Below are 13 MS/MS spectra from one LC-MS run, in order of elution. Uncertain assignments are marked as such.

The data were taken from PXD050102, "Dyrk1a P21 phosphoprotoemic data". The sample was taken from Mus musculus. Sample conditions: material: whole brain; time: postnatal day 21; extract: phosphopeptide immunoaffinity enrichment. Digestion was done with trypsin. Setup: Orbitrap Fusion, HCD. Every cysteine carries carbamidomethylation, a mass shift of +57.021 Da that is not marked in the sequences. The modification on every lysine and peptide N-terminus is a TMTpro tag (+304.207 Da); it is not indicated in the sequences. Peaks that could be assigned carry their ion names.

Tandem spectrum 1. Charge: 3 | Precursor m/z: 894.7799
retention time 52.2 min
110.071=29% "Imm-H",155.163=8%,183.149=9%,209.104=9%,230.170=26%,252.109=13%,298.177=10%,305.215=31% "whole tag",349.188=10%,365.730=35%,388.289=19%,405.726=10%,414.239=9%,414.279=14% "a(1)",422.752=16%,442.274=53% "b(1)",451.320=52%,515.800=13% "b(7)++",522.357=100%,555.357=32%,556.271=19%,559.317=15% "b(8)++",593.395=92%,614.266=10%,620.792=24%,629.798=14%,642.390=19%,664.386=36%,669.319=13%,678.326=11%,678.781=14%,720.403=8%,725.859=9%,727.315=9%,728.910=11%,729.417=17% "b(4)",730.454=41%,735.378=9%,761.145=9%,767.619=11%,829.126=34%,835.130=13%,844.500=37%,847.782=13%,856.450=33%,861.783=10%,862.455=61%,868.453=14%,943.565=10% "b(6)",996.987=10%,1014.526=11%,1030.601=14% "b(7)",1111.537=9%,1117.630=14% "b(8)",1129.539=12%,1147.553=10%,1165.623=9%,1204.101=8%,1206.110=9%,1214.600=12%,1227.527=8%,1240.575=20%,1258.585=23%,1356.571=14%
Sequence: HSSLTISSSQTTDSGTYFCVLS [low]

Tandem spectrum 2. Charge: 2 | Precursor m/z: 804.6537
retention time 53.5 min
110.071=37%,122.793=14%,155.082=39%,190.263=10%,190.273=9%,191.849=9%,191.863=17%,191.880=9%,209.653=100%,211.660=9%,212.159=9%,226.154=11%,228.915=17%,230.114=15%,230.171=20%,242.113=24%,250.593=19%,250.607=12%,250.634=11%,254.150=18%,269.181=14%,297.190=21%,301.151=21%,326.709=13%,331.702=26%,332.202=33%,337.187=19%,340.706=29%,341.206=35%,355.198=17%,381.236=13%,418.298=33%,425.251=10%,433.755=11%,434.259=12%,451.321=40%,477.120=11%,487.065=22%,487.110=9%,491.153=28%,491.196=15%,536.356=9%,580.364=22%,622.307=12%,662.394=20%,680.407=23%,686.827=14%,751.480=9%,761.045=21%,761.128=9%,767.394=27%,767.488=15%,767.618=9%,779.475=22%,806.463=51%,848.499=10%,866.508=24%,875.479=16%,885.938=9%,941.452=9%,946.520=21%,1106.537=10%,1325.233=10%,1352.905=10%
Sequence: unknown

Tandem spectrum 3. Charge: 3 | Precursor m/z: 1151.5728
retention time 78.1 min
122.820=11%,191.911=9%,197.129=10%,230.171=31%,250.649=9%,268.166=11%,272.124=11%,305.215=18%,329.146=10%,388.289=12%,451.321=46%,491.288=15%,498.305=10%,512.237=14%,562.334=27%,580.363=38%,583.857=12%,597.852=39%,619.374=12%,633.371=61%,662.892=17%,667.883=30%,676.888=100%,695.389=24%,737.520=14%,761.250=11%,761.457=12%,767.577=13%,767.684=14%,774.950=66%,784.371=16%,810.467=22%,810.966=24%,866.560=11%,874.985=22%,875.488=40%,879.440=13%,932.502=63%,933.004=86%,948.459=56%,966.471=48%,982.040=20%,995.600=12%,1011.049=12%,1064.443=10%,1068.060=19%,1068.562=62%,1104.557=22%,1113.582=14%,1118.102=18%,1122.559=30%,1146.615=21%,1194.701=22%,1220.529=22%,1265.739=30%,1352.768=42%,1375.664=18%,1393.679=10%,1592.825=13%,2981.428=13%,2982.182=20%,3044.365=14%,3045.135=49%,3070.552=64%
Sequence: no confident match

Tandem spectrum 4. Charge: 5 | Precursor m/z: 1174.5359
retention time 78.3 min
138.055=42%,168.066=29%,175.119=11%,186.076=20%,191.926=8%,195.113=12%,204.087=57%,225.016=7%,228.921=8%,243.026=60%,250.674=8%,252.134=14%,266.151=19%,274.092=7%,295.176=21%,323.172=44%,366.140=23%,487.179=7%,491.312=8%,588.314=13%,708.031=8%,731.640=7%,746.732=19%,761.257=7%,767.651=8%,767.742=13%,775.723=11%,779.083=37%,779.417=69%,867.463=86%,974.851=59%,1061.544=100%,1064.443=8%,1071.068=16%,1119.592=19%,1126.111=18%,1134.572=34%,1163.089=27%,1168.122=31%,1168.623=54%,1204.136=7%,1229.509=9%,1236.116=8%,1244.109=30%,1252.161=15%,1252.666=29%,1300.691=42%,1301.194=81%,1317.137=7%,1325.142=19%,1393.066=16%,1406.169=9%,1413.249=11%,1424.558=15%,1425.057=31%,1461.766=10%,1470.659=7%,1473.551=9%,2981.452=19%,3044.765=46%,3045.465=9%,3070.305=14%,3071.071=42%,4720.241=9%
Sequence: none found

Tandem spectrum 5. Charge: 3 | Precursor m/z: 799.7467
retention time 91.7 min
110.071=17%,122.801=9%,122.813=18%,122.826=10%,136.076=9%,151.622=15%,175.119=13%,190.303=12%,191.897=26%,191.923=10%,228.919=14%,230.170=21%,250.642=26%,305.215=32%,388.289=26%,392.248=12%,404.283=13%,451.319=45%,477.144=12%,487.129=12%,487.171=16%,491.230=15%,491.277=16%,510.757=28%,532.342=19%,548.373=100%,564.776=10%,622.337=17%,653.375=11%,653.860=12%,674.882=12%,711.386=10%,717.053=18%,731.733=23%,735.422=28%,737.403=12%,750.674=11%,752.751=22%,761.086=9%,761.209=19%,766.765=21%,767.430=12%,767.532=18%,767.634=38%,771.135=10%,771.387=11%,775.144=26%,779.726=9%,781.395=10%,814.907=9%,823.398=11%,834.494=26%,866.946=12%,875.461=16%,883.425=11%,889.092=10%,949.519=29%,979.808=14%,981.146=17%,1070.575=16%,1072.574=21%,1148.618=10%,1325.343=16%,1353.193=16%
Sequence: unassigned

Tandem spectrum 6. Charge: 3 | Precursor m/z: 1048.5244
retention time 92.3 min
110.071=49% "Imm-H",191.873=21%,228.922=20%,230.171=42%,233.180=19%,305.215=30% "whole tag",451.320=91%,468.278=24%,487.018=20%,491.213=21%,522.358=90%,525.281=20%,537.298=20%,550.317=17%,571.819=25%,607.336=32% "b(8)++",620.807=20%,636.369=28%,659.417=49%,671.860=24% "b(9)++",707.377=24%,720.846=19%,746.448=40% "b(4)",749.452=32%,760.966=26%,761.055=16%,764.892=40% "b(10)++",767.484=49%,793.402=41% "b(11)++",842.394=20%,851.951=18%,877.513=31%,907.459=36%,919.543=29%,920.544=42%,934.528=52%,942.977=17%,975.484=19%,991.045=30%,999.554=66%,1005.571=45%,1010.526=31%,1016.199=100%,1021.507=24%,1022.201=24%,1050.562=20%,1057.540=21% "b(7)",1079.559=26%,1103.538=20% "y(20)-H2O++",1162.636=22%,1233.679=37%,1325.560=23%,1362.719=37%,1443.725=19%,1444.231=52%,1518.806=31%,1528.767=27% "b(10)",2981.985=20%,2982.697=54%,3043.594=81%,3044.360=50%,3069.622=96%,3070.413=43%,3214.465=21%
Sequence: ALQESSHREWGQEMVGRGTNSAGVPR [low]

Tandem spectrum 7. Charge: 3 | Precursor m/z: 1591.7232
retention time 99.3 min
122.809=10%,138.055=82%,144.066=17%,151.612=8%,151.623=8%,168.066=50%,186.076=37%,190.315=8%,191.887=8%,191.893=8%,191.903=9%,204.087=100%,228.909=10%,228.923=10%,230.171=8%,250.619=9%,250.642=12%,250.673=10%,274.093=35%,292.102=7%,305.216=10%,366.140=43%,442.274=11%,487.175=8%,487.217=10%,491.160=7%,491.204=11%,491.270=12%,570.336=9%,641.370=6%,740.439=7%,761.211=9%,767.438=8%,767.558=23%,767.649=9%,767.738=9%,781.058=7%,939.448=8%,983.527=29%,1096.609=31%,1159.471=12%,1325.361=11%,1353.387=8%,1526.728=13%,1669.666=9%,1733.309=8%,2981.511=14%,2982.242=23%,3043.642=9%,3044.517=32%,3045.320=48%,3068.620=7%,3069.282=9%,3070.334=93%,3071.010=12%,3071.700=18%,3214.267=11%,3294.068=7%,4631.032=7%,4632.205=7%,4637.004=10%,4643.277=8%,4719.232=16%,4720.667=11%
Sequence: unidentified

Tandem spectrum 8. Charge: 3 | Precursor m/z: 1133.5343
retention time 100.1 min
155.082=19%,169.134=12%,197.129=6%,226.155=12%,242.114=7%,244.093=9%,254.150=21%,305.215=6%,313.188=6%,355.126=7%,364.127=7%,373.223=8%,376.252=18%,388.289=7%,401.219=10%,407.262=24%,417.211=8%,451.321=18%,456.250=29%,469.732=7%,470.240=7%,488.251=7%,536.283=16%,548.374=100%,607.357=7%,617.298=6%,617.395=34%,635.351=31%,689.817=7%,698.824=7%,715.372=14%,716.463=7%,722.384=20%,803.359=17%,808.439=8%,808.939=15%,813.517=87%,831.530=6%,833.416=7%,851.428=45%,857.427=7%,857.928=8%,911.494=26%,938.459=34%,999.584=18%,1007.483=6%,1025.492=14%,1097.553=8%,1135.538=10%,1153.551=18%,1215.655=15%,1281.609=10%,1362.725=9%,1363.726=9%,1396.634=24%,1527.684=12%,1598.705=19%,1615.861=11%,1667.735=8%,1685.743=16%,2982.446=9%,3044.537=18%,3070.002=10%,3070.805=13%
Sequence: unidentified

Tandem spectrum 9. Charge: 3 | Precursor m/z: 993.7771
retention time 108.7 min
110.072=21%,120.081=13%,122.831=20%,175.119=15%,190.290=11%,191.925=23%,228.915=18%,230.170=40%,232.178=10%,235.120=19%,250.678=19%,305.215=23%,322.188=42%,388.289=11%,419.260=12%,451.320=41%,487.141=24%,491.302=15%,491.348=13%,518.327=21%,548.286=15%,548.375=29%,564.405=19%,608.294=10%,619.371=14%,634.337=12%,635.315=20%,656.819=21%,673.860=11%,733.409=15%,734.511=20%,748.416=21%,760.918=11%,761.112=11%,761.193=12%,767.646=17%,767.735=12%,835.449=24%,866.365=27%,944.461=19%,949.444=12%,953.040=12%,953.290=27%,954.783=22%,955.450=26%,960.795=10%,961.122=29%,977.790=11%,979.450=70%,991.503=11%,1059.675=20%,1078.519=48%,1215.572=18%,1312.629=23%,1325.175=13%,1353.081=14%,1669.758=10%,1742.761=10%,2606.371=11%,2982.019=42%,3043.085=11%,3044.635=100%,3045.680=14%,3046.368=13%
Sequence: unidentified

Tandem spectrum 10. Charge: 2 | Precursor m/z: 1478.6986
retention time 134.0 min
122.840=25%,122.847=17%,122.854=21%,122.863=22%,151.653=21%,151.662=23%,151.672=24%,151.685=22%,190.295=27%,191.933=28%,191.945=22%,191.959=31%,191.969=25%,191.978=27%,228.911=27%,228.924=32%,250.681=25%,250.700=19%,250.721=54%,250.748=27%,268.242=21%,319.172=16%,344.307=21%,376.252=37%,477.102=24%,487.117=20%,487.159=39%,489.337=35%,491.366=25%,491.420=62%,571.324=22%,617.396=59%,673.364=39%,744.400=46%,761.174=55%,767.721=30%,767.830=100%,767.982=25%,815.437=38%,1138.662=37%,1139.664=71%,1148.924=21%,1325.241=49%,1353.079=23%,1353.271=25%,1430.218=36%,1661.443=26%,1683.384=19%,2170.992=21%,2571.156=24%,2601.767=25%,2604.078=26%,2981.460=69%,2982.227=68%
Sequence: not identified

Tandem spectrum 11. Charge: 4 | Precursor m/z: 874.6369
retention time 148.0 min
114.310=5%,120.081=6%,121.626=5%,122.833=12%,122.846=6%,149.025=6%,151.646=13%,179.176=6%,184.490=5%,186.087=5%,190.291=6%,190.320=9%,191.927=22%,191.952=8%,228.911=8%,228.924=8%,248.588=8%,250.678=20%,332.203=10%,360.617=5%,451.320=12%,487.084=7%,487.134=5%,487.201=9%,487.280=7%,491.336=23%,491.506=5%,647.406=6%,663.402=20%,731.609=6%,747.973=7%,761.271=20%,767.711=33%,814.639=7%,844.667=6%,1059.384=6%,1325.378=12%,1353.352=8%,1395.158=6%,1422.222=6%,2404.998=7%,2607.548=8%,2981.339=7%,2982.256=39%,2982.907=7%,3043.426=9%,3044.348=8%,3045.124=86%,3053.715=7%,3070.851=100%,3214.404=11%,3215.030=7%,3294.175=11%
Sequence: none found

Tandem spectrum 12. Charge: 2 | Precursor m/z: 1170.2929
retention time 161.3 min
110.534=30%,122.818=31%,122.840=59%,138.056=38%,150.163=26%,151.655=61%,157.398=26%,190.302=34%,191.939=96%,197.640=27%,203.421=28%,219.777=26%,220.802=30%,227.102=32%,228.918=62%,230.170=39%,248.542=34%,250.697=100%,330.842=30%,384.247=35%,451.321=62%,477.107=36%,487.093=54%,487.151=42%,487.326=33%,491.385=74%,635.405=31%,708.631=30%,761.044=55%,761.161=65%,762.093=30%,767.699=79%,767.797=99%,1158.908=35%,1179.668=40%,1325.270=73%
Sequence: no reliable match

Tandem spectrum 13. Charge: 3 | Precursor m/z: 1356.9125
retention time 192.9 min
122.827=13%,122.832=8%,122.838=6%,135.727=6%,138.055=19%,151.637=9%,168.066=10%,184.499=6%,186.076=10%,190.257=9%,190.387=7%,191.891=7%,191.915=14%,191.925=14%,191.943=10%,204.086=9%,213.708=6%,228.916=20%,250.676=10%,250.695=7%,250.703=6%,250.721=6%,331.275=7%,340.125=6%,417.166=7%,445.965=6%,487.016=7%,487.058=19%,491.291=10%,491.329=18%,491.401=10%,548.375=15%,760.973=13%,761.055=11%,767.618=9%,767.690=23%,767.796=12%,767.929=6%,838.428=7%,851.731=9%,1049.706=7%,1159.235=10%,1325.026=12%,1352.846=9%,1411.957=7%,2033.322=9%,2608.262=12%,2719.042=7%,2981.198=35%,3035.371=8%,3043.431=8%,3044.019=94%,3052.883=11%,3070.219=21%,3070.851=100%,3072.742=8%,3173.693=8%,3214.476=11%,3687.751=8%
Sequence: unidentified